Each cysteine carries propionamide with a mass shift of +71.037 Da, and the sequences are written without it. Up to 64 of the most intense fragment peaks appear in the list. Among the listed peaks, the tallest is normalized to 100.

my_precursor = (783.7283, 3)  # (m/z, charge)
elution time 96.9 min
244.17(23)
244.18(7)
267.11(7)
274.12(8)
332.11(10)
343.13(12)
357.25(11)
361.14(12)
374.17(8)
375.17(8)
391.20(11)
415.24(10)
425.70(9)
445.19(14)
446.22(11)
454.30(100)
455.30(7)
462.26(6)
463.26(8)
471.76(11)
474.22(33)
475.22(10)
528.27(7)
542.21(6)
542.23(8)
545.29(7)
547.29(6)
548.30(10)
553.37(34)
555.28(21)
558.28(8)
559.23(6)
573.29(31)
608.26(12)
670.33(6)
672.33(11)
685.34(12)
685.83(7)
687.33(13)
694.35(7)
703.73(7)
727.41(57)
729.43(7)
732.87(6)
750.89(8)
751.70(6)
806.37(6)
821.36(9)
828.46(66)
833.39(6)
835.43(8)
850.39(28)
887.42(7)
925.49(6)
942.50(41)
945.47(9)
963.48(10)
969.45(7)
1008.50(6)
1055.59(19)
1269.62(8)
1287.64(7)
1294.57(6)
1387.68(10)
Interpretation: DSTGLVNYLTDDLNTCVPLPK
Posterior probability: 0.99
Modified residues: only the fixed ones
Precursor mass error: +2.6 ppm
Share of listed intensity explained: 70%
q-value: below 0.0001
From protein: Ankyrin-2 (ANK2, Q01484)
Protein's organism: Homo sapiens
Neutral mass: 2348.163 Da
Order not shown by the fragments: D1-G4, T10-D12, P20-K21
Interpreted peaks: y2 at 244.17; internal CV at 274.12; internal TDD at 332.11; b4-H2O at 343.13; y3 at 357.25; b4 at 361.14; internal TCV at 375.17; internal NYL at 391.20; internal LTDD at 445.19; a5 at 446.22; y4 at 454.30; y8(2+) at 471.76; b5 at 474.22; a6 at 545.29; y5 at 553.37; b6-H2O at 555.28; b6 at 573.29; y12-NH3(2+) at 685.34; b7 at 687.33; y6 at 727.41; y7 at 828.46; b8 at 850.39; y8-NH3 at 925.49; y8 at 942.50; b9-H2O at 945.47; b9 at 963.48; y9 at 1055.59; b12 at 1294.57

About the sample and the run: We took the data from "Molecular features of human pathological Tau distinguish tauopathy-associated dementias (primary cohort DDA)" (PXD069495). The specimen is from Homo sapiens. Conditions of this sample: material: cerebral cortex; clinical group: Alzheimer disease; extract: sarkosyl-insoluble fraction. Proteolysis: trypsin. The data come from timsTOF Pro.